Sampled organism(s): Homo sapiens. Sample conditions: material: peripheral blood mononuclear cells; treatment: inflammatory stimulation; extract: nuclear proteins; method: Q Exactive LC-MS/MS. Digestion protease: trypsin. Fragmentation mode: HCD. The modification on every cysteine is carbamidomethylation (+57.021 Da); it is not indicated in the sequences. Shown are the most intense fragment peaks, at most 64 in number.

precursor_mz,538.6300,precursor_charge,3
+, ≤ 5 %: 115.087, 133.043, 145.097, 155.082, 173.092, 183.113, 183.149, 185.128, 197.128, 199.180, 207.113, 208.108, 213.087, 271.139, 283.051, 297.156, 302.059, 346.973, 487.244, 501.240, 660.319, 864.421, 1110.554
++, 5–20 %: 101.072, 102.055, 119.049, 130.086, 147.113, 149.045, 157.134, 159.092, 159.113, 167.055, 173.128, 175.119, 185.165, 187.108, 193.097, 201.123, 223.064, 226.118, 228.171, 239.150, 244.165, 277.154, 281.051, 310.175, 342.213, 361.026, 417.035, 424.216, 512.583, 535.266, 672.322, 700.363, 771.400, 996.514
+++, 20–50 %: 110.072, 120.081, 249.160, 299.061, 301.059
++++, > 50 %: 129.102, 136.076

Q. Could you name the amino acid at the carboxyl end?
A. Residue: lysine (K).

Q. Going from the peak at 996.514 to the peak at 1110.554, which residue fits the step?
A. The spacing of 114.040 matches asparagine (N), whose residue mass is 114.043.

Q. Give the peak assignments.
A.
| m/z | ion |
|---|---|
| 147.113 | y1 |
| 310.175 | y2 |
| 424.216 | y3 |
| 700.363 | y5 |
| 771.400 | y6 |
| 996.514 | y8 |
| 1110.554 | y9 |
| 277.154 | b2 |
| 129.102 | y1-H2O |
| 130.086 | y1-NH3 |
| 249.160 | a2 |
| 297.156 | internal PQA |
| 342.213 | internal VKN |
| 101.072 | imm. Q |
| 136.076 | imm. Y |

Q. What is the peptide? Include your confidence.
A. YIVKNPQAYLNYK - high, 99%

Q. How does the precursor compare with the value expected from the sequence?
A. We calculate m/z 538.6277, so the error is +4.2 ppm.

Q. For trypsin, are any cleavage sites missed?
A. The peptide has 1, after K4.

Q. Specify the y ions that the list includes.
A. y1, y2, y3, y5, y6, y8 and y9.